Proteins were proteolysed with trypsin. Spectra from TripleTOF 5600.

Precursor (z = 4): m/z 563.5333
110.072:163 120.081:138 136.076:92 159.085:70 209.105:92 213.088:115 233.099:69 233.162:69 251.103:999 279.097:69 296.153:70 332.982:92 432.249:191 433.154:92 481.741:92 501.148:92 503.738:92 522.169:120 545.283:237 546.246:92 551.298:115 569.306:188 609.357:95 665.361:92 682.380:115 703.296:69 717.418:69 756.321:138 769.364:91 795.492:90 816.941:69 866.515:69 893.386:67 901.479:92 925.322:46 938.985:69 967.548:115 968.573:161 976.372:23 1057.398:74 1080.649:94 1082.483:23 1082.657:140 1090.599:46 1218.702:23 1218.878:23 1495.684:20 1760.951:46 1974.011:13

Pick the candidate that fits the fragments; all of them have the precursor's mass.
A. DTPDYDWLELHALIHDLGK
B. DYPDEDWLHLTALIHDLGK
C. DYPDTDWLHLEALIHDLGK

Which one? B, DYPDEDWLHLTALIHDLGK. For the b and y ions, the match counts are 4 for A, 9 for B and 6 for C.

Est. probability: 0.98
Fragment matches: 110.072 H immonium, 136.076 Y immonium, 213.088 int PD, 251.103 a2+, 279.097 b2+, 432.249 y4+, 551.298 y5-H2O+, 569.306 y5+, 609.357 y11++, 665.361 y6-NH3+, 682.380 y6+, 756.321 int PDEDWL, 795.492 y7+, 866.515 y8+, 967.548 y9+, 1080.649 y10+, 1760.951 y15+